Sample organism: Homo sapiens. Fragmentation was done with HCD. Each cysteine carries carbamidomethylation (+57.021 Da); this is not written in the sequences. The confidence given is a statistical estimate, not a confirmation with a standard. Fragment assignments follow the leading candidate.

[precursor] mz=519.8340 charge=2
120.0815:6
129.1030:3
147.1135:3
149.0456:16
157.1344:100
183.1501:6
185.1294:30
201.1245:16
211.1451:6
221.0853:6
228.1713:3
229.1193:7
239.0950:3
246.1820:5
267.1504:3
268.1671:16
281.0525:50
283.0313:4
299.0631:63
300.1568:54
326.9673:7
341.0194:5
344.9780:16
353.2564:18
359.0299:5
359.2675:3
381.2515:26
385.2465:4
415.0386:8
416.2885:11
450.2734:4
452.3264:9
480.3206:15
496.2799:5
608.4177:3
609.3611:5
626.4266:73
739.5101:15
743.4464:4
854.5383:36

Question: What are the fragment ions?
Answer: 157.1344 a(2), 626.4266 y(6), 300.1568 b(3), 854.5383 y(8), 185.1294 b(2), 381.2515 internal-IPLG, 268.1671 internal-PLG, 201.1245 internal-ID-CO, 739.5101 y(7), 480.3206 internal-PLGLV, 416.2885 y(4), 229.1193 internal-ID, 183.1501 internal-IP-CO, 211.1451 internal-IP, 246.1820 y(2), 147.1135 y(1), 359.2675 y(3), 228.1713 y(2)-H2O, 129.1030 y(1)-H2O

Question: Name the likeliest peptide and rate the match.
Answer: AIDIPLGLVK - confident

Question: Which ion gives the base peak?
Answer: The signal at m/z 157.1344 is annotated a(2): the first 2 residues (AI), charge 1+, minus CO.